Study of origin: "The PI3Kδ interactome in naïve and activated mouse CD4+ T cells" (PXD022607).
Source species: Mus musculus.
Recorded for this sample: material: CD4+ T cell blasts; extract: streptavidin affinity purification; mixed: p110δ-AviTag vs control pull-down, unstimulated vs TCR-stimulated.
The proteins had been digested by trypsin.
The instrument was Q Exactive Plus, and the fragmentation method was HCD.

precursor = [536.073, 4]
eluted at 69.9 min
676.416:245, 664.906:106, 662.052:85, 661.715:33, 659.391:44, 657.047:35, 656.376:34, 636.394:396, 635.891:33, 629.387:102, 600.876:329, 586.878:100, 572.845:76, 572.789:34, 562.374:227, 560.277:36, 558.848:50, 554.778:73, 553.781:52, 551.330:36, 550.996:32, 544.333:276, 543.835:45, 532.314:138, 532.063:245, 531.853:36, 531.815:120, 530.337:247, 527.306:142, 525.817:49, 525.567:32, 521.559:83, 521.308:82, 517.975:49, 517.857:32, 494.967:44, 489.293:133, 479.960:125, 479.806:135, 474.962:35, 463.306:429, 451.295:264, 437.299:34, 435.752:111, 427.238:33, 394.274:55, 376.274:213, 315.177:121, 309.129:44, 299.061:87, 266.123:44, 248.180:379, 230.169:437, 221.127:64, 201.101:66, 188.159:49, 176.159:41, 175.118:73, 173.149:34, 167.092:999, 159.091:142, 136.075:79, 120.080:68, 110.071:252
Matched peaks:
  376.274 y1
  463.306 y2
  562.374 y3
  676.416 y4
  435.752 y5 2+
  394.274 b3 2+
  451.295 b4 2+
  544.333 b5 2+
  600.876 b6 2+
  636.394 b7 2+
  489.293 b8 3+
  527.306 b9 3+
  659.391 y4-NH3
  427.238 y5-NH3 2+
  531.815 parent-NH3 4+
  266.123 internal AH[Carbamidomethyl]
  309.129 internal H[Carbamidomethyl]N
  110.071 imm H
  159.091 imm W
  230.169 intact tag
  532.063 parent-NH3 4+ M+1
  532.314 parent-NH3 4+ M+2
Hits:
#1 [TMT6plex]-TK[TMT6plex]VNWLAH[Carbamidomethyl]NVSK[TMT6plex] - 0.90
Formula: C89[13C]12H164N23[15N]3O24
Theoretical neutral mass: 2140.2725 Da
Cleavages seen: 9 of 11
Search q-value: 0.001
Order taken from the database: T1-V3